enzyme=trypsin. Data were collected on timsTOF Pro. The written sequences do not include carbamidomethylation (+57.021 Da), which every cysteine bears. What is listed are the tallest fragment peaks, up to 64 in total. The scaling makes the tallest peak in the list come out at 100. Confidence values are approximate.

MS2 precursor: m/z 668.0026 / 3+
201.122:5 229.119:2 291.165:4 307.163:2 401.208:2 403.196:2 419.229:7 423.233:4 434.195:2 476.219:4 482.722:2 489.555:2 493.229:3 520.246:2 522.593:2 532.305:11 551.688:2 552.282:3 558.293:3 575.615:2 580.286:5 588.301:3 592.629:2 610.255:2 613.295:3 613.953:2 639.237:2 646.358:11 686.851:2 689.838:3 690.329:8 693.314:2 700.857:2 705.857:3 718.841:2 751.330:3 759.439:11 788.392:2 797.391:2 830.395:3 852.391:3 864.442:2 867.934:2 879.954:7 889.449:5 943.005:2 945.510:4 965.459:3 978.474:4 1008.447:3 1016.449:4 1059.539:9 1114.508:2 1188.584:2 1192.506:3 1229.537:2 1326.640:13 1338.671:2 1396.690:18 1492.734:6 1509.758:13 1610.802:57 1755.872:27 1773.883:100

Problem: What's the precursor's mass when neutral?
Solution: Mass (neutral) 2000.986 Da, computed as (m/z − 1.00728) × 3.

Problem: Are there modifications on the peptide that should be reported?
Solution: No, nothing to report.

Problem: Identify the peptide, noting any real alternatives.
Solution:
- DLYTIAHENGELNLQSGK (confidence 99%)

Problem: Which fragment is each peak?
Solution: a2 (201.122); b2 (229.119); y3 (291.165); y4-H2O (401.208); y4 (419.229); internal-TIAH (423.233); b4 (493.229); b9-H2O++ (520.246); y5 (532.305); b5-H2O (588.301); y6 (646.358); y13-H2O++ (689.838); y13-NH3++ (690.329); y7 (759.439); y15-NH3++ (797.391); y9 (945.510); y10 (1059.539); b10 (1114.508); y11 (1188.584); y13 (1396.690); y14-NH3 (1492.734); y14 (1509.758); y15 (1610.802); y16-H2O (1755.872); y16 (1773.883)